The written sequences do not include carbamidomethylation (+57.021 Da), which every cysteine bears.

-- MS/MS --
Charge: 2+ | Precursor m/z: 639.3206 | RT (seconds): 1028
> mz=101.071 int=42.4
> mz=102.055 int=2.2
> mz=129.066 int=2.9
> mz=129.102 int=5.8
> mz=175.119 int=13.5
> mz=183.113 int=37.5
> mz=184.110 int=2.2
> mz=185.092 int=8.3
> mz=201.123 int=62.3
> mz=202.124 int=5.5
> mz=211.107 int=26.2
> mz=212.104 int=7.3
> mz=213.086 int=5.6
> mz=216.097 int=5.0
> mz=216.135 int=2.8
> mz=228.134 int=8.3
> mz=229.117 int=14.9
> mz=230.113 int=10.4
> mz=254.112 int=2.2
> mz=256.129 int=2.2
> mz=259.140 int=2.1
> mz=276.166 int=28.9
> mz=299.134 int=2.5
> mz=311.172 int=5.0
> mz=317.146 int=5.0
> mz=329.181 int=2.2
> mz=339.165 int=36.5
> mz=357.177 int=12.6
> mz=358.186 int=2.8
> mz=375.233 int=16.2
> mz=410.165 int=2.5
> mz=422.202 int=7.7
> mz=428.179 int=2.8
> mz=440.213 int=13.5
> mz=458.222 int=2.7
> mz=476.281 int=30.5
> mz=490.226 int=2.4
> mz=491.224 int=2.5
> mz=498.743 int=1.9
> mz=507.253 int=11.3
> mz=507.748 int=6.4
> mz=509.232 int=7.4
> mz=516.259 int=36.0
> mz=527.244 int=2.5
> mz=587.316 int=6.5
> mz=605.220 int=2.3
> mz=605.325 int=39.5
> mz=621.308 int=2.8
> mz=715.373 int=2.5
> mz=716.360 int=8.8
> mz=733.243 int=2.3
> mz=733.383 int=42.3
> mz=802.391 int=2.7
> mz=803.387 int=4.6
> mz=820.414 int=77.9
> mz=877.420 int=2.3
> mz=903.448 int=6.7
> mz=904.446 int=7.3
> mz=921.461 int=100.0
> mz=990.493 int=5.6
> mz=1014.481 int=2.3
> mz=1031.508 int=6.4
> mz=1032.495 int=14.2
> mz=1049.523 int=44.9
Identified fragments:
y1	175.119
y2	276.166
y3	375.233
y4	476.281
y5	605.325
y6	733.383
y7	820.414
y8	921.461
y9	1049.523
b2	229.117
b3	357.177
b4	458.222
y2-NH3	259.140
y5-H2O	587.316
y6-H2O	715.373
y6-NH3	716.360
y6-H2O²⁺	358.186
y7-NH3	803.387
y8-H2O	903.448
y9-H2O	1031.508
y9-NH3	1032.495
y9-H2O²⁺	516.259
b2-H2O	211.107
b3-H2O	339.165
b4-H2O	440.213
b5-H2O	527.244
a1	102.055
a2	201.123
a3	329.181
int. QT-H2O	212.104
int. SQ	216.097
int. VQ	228.134
int. QT	230.113
int. QTS-H2O	299.134
int. QTS	317.146
immonium Q	101.071
y8-H2O M+1	904.446
Candidate: EVQTSQETVTR
Conf.: near certain
Next best: nothing close
Calculated monoisotopic mass: 1276.6259 Da | Backbone bonds with an ion: 9 of 10 | Protein: Lamin Dm0 (100122279, A0A7M7GAW3) | Position in protein: 82-92

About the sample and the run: Sampled organism(s): Nasonia vitripennis. Enzyme used for proteolysis: trypsin. Instrument: Q Exactive HF.